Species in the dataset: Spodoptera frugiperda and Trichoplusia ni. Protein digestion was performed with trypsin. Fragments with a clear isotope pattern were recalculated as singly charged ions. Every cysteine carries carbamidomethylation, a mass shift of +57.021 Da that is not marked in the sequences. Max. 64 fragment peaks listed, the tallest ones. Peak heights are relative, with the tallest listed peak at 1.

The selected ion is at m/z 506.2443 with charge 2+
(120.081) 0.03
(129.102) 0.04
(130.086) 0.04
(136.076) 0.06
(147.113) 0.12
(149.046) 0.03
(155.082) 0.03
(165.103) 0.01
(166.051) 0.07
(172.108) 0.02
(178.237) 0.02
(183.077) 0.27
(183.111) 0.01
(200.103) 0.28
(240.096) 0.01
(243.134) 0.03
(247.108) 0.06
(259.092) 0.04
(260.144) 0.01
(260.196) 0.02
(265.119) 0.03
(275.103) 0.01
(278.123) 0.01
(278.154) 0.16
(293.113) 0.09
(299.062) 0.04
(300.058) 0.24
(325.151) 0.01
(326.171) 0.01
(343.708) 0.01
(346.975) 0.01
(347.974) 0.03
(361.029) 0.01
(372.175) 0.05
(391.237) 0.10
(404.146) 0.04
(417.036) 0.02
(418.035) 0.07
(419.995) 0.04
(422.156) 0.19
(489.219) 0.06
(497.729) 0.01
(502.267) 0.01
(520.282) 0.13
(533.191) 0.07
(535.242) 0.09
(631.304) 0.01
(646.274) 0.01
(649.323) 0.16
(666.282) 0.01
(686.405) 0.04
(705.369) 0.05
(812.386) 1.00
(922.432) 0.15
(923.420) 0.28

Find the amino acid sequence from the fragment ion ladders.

The precursor is at m/z 506.2443, its charge is 2+, and its neutral mass is 1010.474 Da.

y fragments, read from the C-terminus, starting with one water and one proton (19.018):
y1 147.113: +128.095 = K
y2 278.154: +131.041 = M
y3 391.237: +113.083 = L/I
y4 520.282: +129.045 = E
y5 649.323: +129.041 = E
y6 812.386: +163.063 = Y
The gap from the last y ion to the whole peptide (MH+) is 199.10, which corresponds to tentatively A + Q, order unknown

Partial sequence: [gap 199.10]YEELMK. Leu and Ile weigh the same, so both are written L.

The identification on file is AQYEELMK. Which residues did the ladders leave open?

199.10: AQ, 199.096 by calculation
Its calculated mass is 1010.474 Da, and the precursor gives 1010.474.

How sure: 99%
Peaks accounted for: {"y1": 147.113, "y2": 278.154, "y3": 391.237, "y4": 520.282, "y5": 649.323, "y6": 812.386, "b2": 200.103, "y1-H2O": 129.102, "y1-NH3": 130.086, "y2-H2O": 260.144, "y4-H2O": 502.267, "y7-H2O": 922.432, "y7-NH3": 923.420, "b2-NH3": 183.077, "a2": 172.108, "prec-NH3++": 497.729, "EL internal": 243.134, "EE internal": 259.092, "YE-CO internal": 265.119, "YE-H2O internal": 275.103, "YE internal": 293.113, "EEL internal": 372.175, "YEE-H2O internal": 404.146, "YEE internal": 422.156, "YEEL internal": 535.242, "immonium Y": 136.076}